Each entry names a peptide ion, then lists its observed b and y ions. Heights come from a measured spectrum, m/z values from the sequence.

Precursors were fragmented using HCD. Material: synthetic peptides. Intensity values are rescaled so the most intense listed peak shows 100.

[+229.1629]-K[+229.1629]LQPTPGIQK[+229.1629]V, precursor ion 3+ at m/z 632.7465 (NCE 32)
350.760 (rel. int. 10.3) = b_2²⁺
414.789 (rel. int. 96.5) = b_3²⁺
435.784 (rel. int. 41.4) = y_6²⁺
463.315 (rel. int. 6.9) = b_4²⁺
475.344 (rel. int. 10.3) = y_2
513.839 (rel. int. 100.0) = b_5²⁺
534.834 (rel. int. 3.4) = y_8²⁺
587.428 (rel. int. 3.4) = b_1
590.876 (rel. int. 13.8) = b_7²⁺
603.403 (rel. int. 13.8) = y_3
647.418 (rel. int. 10.3) = b_8²⁺
700.512 (rel. int. 3.4) = b_2
711.448 (rel. int. 3.4) = b_9²⁺
716.487 (rel. int. 3.4) = y_4
773.508 (rel. int. 6.9) = y_5
828.571 (rel. int. 13.8) = b_3
870.561 (rel. int. 93.1) = y_6
971.609 (rel. int. 3.4) = y_7
1026.671 (rel. int. 10.3) = b_5
1068.661 (rel. int. 20.7) = y_8

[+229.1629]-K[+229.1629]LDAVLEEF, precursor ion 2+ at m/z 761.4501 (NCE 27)
166.086 (rel. int. 12.0) = y_1
295.129 (rel. int. 6.0) = y_2
424.171 (rel. int. 3.0) = y_3
443.792 (rel. int. 18.0) = b_4²⁺
493.326 (rel. int. 63.0) = b_5²⁺
537.255 (rel. int. 3.0) = y_4
549.868 (rel. int. 64.0) = b_6²⁺
587.428 (rel. int. 4.0) = b_1
614.389 (rel. int. 99.0) = b_7²⁺
678.911 (rel. int. 100.0) = b_8²⁺
700.512 (rel. int. 1.0) = b_2
707.361 (rel. int. 1.0) = y_6
815.539 (rel. int. 6.0) = b_3
886.576 (rel. int. 3.0) = b_4
985.645 (rel. int. 7.0) = b_5
1098.729 (rel. int. 5.0) = b_6
1227.771 (rel. int. 3.0) = b_7

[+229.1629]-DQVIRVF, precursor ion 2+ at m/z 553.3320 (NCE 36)
166.086 (rel. int. 30.0) = y_1
265.155 (rel. int. 7.0) = y_2
345.197 (rel. int. 39.0) = b_1
421.256 (rel. int. 88.0) = y_3
470.793 (rel. int. 14.0) = b_6²⁺
473.256 (rel. int. 46.0) = b_2
534.340 (rel. int. 11.0) = y_4
572.324 (rel. int. 100.0) = b_3
633.408 (rel. int. 10.0) = y_5
685.408 (rel. int. 38.0) = b_4
761.467 (rel. int. 77.0) = y_6

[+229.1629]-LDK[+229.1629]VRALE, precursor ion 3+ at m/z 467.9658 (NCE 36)
148.060 (rel. int. 36.4) = y_1
261.145 (rel. int. 12.7) = y_2
343.254 (rel. int. 14.6) = b_1
408.273 (rel. int. 100.0) = b_3²⁺
457.807 (rel. int. 52.7) = b_4²⁺
458.281 (rel. int. 67.3) = b_2
472.808 (rel. int. 74.6) = y_6²⁺
488.283 (rel. int. 9.1) = y_4
530.322 (rel. int. 27.3) = y_7²⁺
535.858 (rel. int. 18.2) = b_5²⁺
571.377 (rel. int. 7.3) = b_6²⁺

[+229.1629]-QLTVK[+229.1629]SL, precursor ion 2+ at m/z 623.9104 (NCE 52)
132.102 (rel. int. 1.0) = y_1
358.229 (rel. int. 100.0) = b_1
445.300 (rel. int. 2.0) = y_6²⁺
471.313 (rel. int. 36.0) = b_2
572.361 (rel. int. 27.0) = b_3
576.392 (rel. int. 7.0) = y_3
671.429 (rel. int. 4.0) = b_4
675.460 (rel. int. 3.0) = y_4
776.508 (rel. int. 2.0) = y_5

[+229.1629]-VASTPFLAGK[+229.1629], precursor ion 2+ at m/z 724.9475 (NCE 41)
329.239 (rel. int. 100.0) = b_1
376.276 (rel. int. 35.0) = y_1
400.276 (rel. int. 82.0) = b_2
431.273 (rel. int. 2.0) = y_6²⁺
433.297 (rel. int. 81.0) = y_2
487.308 (rel. int. 95.0) = b_3
504.334 (rel. int. 71.0) = y_3
588.355 (rel. int. 64.0) = b_4
617.418 (rel. int. 39.0) = y_4
764.487 (rel. int. 13.0) = y_5
832.477 (rel. int. 29.0) = b_6
861.540 (rel. int. 96.0) = y_6
945.561 (rel. int. 18.0) = b_7
962.587 (rel. int. 9.0) = y_7
1016.598 (rel. int. 10.0) = b_8
1049.619 (rel. int. 12.0) = y_8
1073.619 (rel. int. 2.0) = b_9
1120.656 (rel. int. 15.0) = y_9

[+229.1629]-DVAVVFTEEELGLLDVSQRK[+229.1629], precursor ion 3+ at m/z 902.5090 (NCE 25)
266.692 (rel. int. 4.0) = y_2²⁺
330.721 (rel. int. 2.0) = y_3²⁺
345.197 (rel. int. 30.0) = b_1
374.237 (rel. int. 8.0) = y_4²⁺
376.276 (rel. int. 16.0) = y_1
423.772 (rel. int. 100.0) = y_5²⁺
444.266 (rel. int. 22.0) = b_2
481.285 (rel. int. 16.0) = y_6²⁺
515.303 (rel. int. 32.0) = b_3
537.827 (rel. int. 6.0) = y_7²⁺
594.369 (rel. int. 7.0) = y_8²⁺
614.371 (rel. int. 53.0) = b_4
622.880 (rel. int. 16.0) = y_9²⁺
660.435 (rel. int. 3.0) = y_3
679.422 (rel. int. 26.0) = y_10²⁺
713.440 (rel. int. 51.0) = b_5
743.943 (rel. int. 12.0) = y_11²⁺
747.467 (rel. int. 9.0) = y_4
808.464 (rel. int. 14.0) = y_12²⁺
846.536 (rel. int. 15.0) = y_5
860.508 (rel. int. 28.0) = b_6
872.986 (rel. int. 10.0) = y_13²⁺

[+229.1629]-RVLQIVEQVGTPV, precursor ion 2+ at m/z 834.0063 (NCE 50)
215.139 (rel. int. 100.0) = y_2
316.187 (rel. int. 2.0) = y_3
386.271 (rel. int. 21.0) = b_1
469.821 (rel. int. 16.0) = b_6²⁺
485.340 (rel. int. 5.0) = b_2
534.342 (rel. int. 13.0) = b_7²⁺
598.424 (rel. int. 16.0) = b_3
726.482 (rel. int. 31.0) = b_4
839.566 (rel. int. 12.0) = b_5
938.635 (rel. int. 5.0) = b_6
1067.677 (rel. int. 11.0) = b_7
1195.736 (rel. int. 2.0) = b_8